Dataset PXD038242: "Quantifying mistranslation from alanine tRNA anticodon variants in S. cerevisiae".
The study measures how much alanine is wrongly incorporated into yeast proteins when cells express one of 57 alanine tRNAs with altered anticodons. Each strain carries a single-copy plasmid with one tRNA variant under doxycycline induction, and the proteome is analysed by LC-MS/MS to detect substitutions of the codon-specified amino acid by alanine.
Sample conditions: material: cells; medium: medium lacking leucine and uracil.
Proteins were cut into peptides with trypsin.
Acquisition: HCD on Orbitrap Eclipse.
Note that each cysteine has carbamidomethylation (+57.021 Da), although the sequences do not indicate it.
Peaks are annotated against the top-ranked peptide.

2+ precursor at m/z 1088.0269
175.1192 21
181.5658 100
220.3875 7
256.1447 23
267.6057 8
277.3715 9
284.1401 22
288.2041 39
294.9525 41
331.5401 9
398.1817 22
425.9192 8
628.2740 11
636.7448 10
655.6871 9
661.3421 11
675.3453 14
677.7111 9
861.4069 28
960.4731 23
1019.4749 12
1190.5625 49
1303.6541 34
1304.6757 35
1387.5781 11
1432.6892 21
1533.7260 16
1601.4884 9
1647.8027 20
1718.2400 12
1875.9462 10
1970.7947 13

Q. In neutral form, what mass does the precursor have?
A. 2174.039 Da, found by subtracting 1.00728 from the m/z and multiplying the difference by 2.

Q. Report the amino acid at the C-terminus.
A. Arginine, written R.

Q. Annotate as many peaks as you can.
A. y1 = 175.1192; y2 = 288.2041; internal PWN = 398.1817; internal PWNTE = 628.2740; y6 = 675.3453; y8 = 861.4069; y9 = 960.4731; y11 = 1190.5625; y12 = 1303.6541; y13 = 1432.6892; y14 = 1533.7260; y15 = 1647.8027

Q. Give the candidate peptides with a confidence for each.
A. MLPWNTEITEVGETGNDIR, probability 0.99